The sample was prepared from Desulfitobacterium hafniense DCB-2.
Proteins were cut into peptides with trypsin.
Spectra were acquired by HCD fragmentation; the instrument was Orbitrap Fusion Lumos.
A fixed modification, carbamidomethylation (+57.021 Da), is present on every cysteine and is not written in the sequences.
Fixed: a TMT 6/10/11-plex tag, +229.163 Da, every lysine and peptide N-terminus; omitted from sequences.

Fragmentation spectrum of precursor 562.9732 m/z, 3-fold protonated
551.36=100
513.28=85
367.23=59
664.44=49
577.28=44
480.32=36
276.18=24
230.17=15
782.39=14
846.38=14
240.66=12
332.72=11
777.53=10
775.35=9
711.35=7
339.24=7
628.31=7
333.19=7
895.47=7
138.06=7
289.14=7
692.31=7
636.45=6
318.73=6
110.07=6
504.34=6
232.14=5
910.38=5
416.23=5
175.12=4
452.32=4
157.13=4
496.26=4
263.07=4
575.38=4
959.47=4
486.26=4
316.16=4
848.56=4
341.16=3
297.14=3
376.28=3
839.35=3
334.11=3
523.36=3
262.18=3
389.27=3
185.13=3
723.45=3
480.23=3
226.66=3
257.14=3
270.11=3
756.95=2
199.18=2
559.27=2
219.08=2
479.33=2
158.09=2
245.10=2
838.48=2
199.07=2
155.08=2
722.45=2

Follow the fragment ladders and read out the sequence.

Precursor at m/z 562.9732 and 3+, hence neutral mass 1685.898 Da.

y ions, from the C-terminus, starting at water plus a proton (19.018):
y1 175.12: +156.10 = R
y2 232.14: +57.02 = G
y3 333.19: +101.05 = T
y4 480.23: +147.04 = M(+15.99)
y5 577.28: +97.05 = P
y6 692.31: +115.03 = D
y7 839.35: +147.04 = M(+15.99)
y8 910.38: +71.03 = A
From: last y ion; to: whole peptide (MH+); difference: 776.53 = unidentified residues

For the b series, read from the N-terminus and start from a proton (1.007):
b1 367.23: +366.22 = H with the terminal +229.16
b2 480.32: +113.09 = L/I
b3 551.36: +71.04 = A
b4 664.44: +113.08 = L/I
b5 777.53: +113.09 = L/I
b6 848.56: +71.03 = A

The matched peptide is HIAILAM(ox)DPM(ox)TGR, calculated mass 1685.880 Da. Telling L from I takes more than these masses.

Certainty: near certain, 99%
Explained peaks:
Imm-H: 110.07
int(IA-CO): 157.13
y1-NH3: 158.09
y1: 175.12
int(IA): 185.13
int(AM(ox)): 219.08
tag ion: 230.17
y2: 232.14
b2^2+: 240.66
int(PM(ox)): 245.10
y5-CH4SO^2+: 257.14
int(M(ox)D): 263.07
b3^2+: 276.18
y5^2+: 289.14
y3-NH3: 316.16
b4^2+: 332.72
y3: 333.19
int(AM(ox)D): 334.11
a1: 339.24
b1: 367.23
b5^2+: 389.27
y4-CH4SO: 416.23
a2: 452.32
y4: 480.23
b2: 480.32
y5-CH4SO: 513.28
a3: 523.36
b3: 551.36
y5-H2O: 559.27
y5: 577.28
y6-CH4SO: 628.31
a4: 636.45
b4: 664.44
y6: 692.31
y7-CH4SO: 775.35
b5: 777.53
y7: 839.35
y8-CH4SO: 846.38
b6: 848.56
y8: 910.38
y9-CH4SO: 959.47